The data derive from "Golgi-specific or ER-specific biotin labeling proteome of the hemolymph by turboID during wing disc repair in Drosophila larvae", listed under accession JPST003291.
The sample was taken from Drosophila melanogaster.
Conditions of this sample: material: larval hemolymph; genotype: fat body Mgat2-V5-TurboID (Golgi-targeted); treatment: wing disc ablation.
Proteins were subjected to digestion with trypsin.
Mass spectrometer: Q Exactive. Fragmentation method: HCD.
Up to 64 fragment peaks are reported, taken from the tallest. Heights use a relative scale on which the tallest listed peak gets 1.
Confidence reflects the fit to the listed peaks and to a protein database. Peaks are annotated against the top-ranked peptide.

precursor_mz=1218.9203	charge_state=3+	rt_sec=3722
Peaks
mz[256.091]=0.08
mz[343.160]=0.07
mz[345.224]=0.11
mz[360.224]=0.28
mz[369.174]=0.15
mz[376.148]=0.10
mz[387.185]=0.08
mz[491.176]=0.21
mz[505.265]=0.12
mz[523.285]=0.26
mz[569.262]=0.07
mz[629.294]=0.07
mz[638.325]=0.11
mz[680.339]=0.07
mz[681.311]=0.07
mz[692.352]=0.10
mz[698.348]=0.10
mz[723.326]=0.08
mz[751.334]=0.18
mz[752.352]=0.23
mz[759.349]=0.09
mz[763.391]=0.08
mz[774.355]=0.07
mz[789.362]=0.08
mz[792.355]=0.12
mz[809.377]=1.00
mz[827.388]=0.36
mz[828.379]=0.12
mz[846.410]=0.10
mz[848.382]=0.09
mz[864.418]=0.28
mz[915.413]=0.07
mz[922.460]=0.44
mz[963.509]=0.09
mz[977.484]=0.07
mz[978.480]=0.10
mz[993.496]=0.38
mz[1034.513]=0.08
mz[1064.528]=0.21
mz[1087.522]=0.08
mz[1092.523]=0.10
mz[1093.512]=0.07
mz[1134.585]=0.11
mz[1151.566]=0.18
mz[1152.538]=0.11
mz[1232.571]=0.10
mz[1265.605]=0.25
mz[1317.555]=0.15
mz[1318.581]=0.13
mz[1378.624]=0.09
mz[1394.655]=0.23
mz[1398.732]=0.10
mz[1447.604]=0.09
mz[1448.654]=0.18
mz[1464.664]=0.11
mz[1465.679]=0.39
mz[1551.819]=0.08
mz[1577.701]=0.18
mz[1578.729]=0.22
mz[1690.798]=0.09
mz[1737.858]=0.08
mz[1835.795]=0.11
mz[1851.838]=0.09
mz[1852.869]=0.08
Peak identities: 360.224 = y4, 523.285 = y5 +Y, 638.325 = y6 +D, 752.352 = y7 +N, 809.377 = y8 +G, 922.460 = y9 +L, 993.496 = y10 +A, 1064.528 = y11 +A, 1151.566 = y12 +S, 1265.605 = y13 +N, 1394.655 = y14 +E, 1465.679 = y15 +A, 1851.838 = y19, 698.348 = b8, 827.388 = b9 +E, 1087.522 = b11 +PY, 1317.555 = b13 +DD, 1577.701 = b15 +FL, 1690.798 = b16 +L, 792.355 = y8-17, 1448.654 = y15-17, 680.339 = b8-18, 681.311 = b8-17, 1447.604 = b14-17, 343.160 = int. LGN(deam)G, 376.148 = int. PYD, 387.185 = int. IDGT, 491.176 = int. PYDD
Interpretation: GLLGN(deam)GNAEPYDDFLLIDGTLAENSAALGNDYGVGK (prob. 0.80) / GLLGNGN(deam)AEPYDDFLLIDGTLAENSAALGNDYGVGK (prob. 0.10)
Positional isomers that this scan does not fully resolve.
Neutral mass: 3653.739 Da